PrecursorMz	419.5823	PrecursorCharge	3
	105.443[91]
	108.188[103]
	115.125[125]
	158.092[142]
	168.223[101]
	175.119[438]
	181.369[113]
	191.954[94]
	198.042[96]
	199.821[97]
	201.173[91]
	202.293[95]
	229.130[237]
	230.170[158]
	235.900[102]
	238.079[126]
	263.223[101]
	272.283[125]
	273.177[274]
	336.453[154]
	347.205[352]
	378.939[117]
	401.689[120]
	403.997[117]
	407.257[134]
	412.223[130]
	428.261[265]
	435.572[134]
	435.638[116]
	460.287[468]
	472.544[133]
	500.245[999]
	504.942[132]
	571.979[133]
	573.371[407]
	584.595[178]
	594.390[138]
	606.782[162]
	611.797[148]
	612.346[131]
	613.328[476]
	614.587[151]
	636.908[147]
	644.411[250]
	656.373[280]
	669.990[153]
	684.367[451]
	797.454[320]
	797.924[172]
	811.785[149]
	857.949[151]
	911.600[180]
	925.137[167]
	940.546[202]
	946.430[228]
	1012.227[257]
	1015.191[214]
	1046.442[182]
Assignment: LRDDIALLTAR (99%)
Calculated mass: 1255.7248 Da
Precursor error: +0.2 ppm
Bond coverage: 6 of 10
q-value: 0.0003
Taxon: Mytilus galloprovincialis
Measured neutral mass: 1255.725 Da
Order taken from the database: L1-D4, T9-A10
Explained peaks:
	105.443[91] ?
	108.188[103] ?
	115.125[125] ?
	158.092[142] y1-NH3
	168.223[101] ?
	175.119[438] y1
	181.369[113] ?
	191.954[94] ?
	198.042[96] ?
	199.821[97] ?
	201.173[91] ?
	202.293[95] ?
	229.130[237] y2-NH3
	230.170[158] ?
	235.900[102] ?
	238.079[126] ?
	263.223[101] ?
	272.283[125] ?
	273.177[274] ?
	336.453[154] ?
	347.205[352] y3
	378.939[117] ?
	401.689[120] ?
	403.997[117] ?
	407.257[134] ?
	412.223[130] ?
	428.261[265] ?
	435.572[134] ?
	435.638[116] ?
	460.287[468] y4
	472.544[133] ?
	500.245[999] b4
	504.942[132] ?
	571.979[133] ?
	573.371[407] y5
	584.595[178] ?
	594.390[138] ?
	606.782[162] ?
	611.797[148] ?
	612.346[131] ?
	613.328[476] b5
	614.587[151] ?
	636.908[147] ?
	644.411[250] y6
	656.373[280] a6
	669.990[153] ?
	684.367[451] b6
	797.454[320] b7
	797.924[172] ?
	811.785[149] ?
	857.949[151] ?
	911.600[180] ?
	925.137[167] ?
	940.546[202] ?
	946.430[228] ?
	1012.227[257] ?
	1015.191[214] ?
	1046.442[182] ?

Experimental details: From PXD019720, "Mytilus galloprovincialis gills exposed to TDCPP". Organism: Mytilus galloprovincialis. Sample conditions: run type: fraction series; material: gills; mixed conditions: control, solvent control (acetone) and TDCPP 10 µg/L at 7 and 28 days; extract: high pH reversed-phase peptide fraction; fraction: fraction 3. Digestion protease: trypsin. The instrument was LTQ Orbitrap Elite.